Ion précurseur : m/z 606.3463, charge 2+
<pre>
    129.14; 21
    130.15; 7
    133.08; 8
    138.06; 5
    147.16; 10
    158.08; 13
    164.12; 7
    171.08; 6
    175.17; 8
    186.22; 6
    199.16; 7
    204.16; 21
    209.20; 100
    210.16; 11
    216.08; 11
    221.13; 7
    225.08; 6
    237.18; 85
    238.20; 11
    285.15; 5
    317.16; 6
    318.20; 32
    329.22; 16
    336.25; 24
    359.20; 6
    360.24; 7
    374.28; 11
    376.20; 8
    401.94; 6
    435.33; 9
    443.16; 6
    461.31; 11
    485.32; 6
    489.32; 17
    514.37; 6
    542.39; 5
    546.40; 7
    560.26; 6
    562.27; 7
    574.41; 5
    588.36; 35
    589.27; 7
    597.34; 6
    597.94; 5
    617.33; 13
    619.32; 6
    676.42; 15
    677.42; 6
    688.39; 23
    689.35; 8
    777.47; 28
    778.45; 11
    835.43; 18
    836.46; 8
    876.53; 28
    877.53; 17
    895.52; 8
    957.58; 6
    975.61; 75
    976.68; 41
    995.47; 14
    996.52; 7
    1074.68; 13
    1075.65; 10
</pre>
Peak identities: 147.16 y1, 204.16 y2, 317.16 y3, 374.28 y4, 461.31 y5, 562.27 y6, 619.32 y7, 676.42 y8, 777.47 y9, 876.53 y10, 975.61 y11, 1074.68 y12, 237.18 b2, 336.25 b3, 435.33 b4, 895.52 b10, 129.14 y1-H2O, 186.22 y2-H2O, 957.58 y11-H2O, 318.20 b3-H2O, 209.20 a2, 597.34 precursor-H2O++, 677.42 y8 isotope, 778.45 y9 isotope, 976.68 y11 isotope, 1075.65 y12 isotope
Potential peptides:
1) HVVVTGGTSGIGK, good, 90%
Modifications: none
Precursor error: +9.1 ppm
Share of listed intensity explained: 62%
Protein match: Short-chain dehydrogenase, putative (Tb08.11J15.120, Q57YP3)
Position in protein: 146-158
Taxon: Trypanosoma brucei
Residues the ladder does not order: none

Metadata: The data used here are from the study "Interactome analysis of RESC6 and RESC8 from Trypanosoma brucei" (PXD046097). The sample is from Trypanosoma brucei. Biotin labelling (100 µM, 20 min), mitochondrial isolation, streptavidin bead pulldown, SDS-aided on-bead precipitation and trypsin digestion; nano-LC on a 65 cm CSH C18 column, Orbitrap Fusion Lumos, DDA with HCD and ion trap MS2. Sample conditions: strain: procyclic form 29-13; material: mitochondrial extract; extract: streptavidin pulldown of biotinylated proteins; genotype: RESC6-TurboID, RESC14 RNAi. The proteins had been digested by trypsin. Acquisition: HCD on Orbitrap Fusion Lumos. The fragment scans are low resolution (about ±0.5 m/z).